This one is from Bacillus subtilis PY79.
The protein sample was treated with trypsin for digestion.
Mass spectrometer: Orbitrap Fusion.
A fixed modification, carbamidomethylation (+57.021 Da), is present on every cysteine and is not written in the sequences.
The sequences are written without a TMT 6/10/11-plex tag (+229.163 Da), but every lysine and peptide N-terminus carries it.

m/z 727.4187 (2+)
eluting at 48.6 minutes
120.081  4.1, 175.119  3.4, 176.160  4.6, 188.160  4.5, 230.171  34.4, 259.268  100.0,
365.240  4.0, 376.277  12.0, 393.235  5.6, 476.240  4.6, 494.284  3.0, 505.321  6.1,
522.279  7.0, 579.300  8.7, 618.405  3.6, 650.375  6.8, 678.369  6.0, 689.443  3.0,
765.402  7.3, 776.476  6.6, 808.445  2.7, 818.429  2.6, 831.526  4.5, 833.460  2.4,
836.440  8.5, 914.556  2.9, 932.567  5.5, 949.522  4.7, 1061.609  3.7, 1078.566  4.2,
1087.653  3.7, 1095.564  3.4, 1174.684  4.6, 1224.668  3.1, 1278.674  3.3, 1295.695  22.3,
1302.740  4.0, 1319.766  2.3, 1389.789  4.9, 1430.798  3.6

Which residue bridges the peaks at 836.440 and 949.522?
The difference is 113.082, which corresponds to leucine or isoleucine (L/I), residue mass 113.084.

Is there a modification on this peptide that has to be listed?
Negative.

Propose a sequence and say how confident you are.
YEGVSAIEK
Conf.: very high
Also possible: nothing close

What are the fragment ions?
230.171: intact tag | 365.240: a1 | 376.277: y1 | 393.235: b1 | 494.284: a2 | 505.321: y2 | 522.279: b2 | 579.300: b3 | 618.405: y3 | 650.375: a4 | 678.369: b4 | 689.443: y4 | 765.402: b5 | 776.476: y5 | 808.445: a6 | 818.429: b6-H2O | 836.440: b6 | 914.556: y7-H2O | 932.567: y7 | 949.522: b7 | 1061.609: y8 | 1078.566: b8

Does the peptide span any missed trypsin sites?
None were missed.

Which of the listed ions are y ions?
y1, y2, y3, y4, y5, y7 and y8.

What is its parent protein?
Uncharacterized metallohydrolase YodQ (yodQ, O34984), residues 225 to 233.

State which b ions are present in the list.
b1, b2, b3, b4, b5, b6, b7 and b8.